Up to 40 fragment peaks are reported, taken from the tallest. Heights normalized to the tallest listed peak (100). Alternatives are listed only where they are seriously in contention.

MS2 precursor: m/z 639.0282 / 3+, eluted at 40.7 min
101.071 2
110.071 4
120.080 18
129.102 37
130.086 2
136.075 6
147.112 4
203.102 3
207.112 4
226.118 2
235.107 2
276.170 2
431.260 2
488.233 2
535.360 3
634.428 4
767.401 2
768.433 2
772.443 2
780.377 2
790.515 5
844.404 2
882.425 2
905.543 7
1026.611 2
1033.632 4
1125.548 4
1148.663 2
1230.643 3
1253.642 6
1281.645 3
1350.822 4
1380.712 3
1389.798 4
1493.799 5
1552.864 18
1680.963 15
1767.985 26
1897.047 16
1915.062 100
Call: FSKYQLDKDGVVLFKK (99%)
Modifications: none
Molecular formula: C91H143N21O24
Calculated monoisotopic mass: 1914.0615 Da
Error: +0.7 ppm
Share of listed intensity explained: 87%
Cleavages seen: 12 of 15
From protein: Protein disulfide-isomerase (P4HB, P05307)
Protein positions: 195-210
Observed mass: 1914.063 Da
Stretches of unproven order: Q5-L6, G10-V11, F14-K15
Interpreted peaks:
* 101.07 = imm(Q)
* 120.08 = imm(F)
* 129.10 = y1-18
* 130.09 = y1-17
* 136.08 = imm(Y)
* 147.11 = y1
* 207.11 = a2
* 235.11 = b2
* 276.17 = internal-FK
* 535.36 = y4
* 634.43 = y5
* 767.40 = b6
* 768.43 = y13-17^2+
* 790.52 = y7
* 882.43 = b7
* 905.54 = y8
* 1033.63 = y9
* 1125.55 = b9
* 1148.66 = y10
* 1253.64 = a11
* 1281.65 = b11
* 1380.71 = b12
* 1389.80 = y12
* 1493.80 = b13
* 1552.86 = y13
* 1680.96 = y14
* 1767.99 = y15
* 1915.06 = precursor

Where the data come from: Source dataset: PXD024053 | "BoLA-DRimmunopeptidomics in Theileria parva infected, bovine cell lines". The sample under study is from Bos taurus. There was no protease digestion in this experiment.